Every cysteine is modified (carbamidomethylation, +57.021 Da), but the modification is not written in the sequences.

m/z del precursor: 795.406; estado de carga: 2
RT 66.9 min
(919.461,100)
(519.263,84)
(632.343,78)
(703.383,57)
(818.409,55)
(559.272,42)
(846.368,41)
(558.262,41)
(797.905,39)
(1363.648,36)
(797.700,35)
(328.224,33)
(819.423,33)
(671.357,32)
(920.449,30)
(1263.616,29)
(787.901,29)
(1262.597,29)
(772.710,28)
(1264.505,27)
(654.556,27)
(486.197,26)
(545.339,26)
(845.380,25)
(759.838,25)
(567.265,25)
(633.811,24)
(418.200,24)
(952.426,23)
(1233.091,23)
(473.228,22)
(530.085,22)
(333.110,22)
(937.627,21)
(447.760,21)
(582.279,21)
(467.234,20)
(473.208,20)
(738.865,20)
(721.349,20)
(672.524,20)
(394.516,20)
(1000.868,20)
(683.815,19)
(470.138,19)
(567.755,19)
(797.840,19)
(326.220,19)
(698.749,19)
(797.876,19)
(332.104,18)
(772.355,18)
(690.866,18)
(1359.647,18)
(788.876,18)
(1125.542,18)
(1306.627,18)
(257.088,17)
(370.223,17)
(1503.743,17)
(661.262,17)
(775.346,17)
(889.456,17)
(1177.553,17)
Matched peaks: b3 328.224, internal TDD 332.104, y4 519.263, b5 558.262, y5 632.343, b6 671.357, y6 703.383, y13^2+ 738.865, y7 818.409, y8 919.461, y11 1262.597, y12 1363.648
Leading candidate: LITDDLTDAIICAR
Confidence: very high, 99%
Matched intensity: 33%
Cleavages seen: 9 of 13
Observed mass: 1588.797 Da

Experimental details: Conditions of this sample: organism: Macaca fascicularis; material: sperm. Proteins were proteolysed with trypsin. Instrument of acquisition: timsTOF Pro.